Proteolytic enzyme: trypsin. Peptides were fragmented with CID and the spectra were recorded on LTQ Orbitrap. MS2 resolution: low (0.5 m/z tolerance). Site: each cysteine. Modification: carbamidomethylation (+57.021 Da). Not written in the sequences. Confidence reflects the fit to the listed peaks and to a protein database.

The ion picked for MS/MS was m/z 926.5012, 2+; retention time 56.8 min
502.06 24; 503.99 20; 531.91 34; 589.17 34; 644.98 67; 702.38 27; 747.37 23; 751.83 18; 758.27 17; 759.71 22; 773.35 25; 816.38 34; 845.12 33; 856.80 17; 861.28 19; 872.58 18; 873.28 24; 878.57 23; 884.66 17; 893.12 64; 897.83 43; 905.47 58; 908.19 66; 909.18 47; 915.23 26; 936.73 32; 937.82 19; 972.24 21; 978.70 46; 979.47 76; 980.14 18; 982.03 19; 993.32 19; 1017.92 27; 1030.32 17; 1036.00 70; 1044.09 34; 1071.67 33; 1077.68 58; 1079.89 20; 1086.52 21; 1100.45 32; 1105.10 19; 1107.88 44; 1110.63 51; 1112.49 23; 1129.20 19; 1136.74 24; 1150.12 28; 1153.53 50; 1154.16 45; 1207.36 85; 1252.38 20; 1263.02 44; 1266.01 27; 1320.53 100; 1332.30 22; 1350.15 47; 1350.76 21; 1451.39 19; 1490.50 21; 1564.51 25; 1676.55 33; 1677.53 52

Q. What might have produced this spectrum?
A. M(+15.99)VDGIIDLYNLSTLIR
Assignment confidence: 99%

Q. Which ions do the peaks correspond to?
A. 1320.53 y11+, 1207.36 y10+, 979.47 y8+, 644.98 b6+, 1677.53 b15+, 531.91 b5+, 589.17 y5+, 816.38 y7+, 1150.12 b10+, 702.38 y6+, 1564.51 b14+, 873.28 b8+, 502.06 y4+, 1332.30 b12-H2O+, 1490.50 y13+, 503.99 a5+, 1451.39 b13+

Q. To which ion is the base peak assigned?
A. Ion: y11+. m/z: 1320.53. Corresponds to the last 11 residues (IDLYNLSTLIR), charge 1+.

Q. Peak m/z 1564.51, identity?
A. Assignment for m/z 1564.51: b14+, i.e. the first 14 residues (MVDGIIDLYNLSTL), charge 1+.

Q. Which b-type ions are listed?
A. b5, b6, b8, b10, b13, b14 and b15.

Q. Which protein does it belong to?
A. V/A-type H+-transporting ATPase subunit C (C8U37_101252, A0A2T5IRG5), residues 188 to 203.